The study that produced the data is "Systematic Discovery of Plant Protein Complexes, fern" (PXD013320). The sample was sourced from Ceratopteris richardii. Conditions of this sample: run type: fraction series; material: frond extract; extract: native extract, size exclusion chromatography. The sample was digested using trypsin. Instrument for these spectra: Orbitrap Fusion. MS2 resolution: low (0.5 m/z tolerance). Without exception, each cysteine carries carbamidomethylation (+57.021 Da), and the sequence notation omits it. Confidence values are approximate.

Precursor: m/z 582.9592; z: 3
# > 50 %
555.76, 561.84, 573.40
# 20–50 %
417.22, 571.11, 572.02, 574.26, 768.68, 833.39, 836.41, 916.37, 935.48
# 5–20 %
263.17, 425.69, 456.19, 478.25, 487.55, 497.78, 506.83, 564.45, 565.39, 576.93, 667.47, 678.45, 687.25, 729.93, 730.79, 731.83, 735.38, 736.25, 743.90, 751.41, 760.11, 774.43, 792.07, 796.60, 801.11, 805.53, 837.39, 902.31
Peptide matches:
  HM(ox)EGFGVHTFTLINK (secure, 99%)
PTMs: oxidation on M2; Molecular formula: C79H119N21O22S; Theoretical neutral mass: 1745.8559 Da; Mass error: -0.1 ppm; Intensity explained: 29%; Cleavages seen: 10 of 14; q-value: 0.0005; Source protein: Catalase (KP509_22G053600, A0A8T2S690); Location: 201-215; Observed mass: 1745.856 Da
Ion assignments:
735.38  y6
836.41  y7
565.39  y10^2
667.47  y12^2
731.83  y13^2
805.53  y14^2
774.43  b7
456.19  b8^2
506.83  b9^2
687.25  b12^2
743.90  b13^2
801.11  b14^2
497.78  b9-H2O^2
678.45  b12-H2O^2
792.07  b14-H2O^2
487.55  y8^2 or y4
837.39  y7+i